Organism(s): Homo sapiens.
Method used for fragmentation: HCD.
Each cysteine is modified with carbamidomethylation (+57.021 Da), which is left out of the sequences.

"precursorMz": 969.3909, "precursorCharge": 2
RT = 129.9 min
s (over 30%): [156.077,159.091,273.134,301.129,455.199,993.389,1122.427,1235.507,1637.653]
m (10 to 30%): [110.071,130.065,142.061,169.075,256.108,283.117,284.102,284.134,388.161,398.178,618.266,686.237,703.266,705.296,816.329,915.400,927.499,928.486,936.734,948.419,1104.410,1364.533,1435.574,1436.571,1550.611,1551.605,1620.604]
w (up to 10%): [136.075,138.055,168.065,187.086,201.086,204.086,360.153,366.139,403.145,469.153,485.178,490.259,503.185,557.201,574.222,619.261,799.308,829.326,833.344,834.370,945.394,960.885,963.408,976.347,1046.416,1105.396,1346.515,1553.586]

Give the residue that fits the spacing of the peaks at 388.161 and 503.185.
The spacing of 115.024 matches aspartate (D), whose residue mass is 115.027.

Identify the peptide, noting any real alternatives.
NWSDAELECQSYGNGAH
Reliability: 0.99

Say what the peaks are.
156.077 is y1 | 284.134 is y3 | 398.178 is y4 | 455.199 is y5 | 618.266 is y6 | 705.296 is y7 | 833.344 is y8 | 993.389 is y9 | 1122.427 is y10 | 1235.507 is y11 | 1364.533 is y12 | 1435.574 is y13 | 1550.611 is y14 | 1637.653 is y15 | 301.129 is b2 | 388.161 is b3 | 503.185 is b4 | 574.222 is b5 | 703.266 is b6 | 945.394 is b8 | 816.329 is y8-NH3 | 976.347 is y9-NH3 | 1104.410 is y10-H2O | 1105.396 is y10-NH3 | 1620.604 is y15-NH3 | 283.117 is b2-H2O | 284.102 is b2-NH3 | 485.178 is b4-H2O | 557.201 is b5-NH3 | 686.237 is b6-NH3 | 273.134 is a2 | 960.885 is parent-NH3++ | 201.086 is internal-AE | 403.145 is internal-SDAE | 110.071 is imm H | 136.075 is imm Y | 159.091 is imm W | 1436.571 is y13 isotope | 1551.605 is y14 isotope

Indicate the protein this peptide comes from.
Regenerating islet-derived protein 4 (REG4, Q9BYZ8), residues 50 to 66.

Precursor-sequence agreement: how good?
By calculation the m/z is 969.3896, which means an error of +1.4 ppm.

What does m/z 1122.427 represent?
For m/z 1122.427, the assignment is y10: the last 10 residues (ECQSYGNGAH), charge 1+.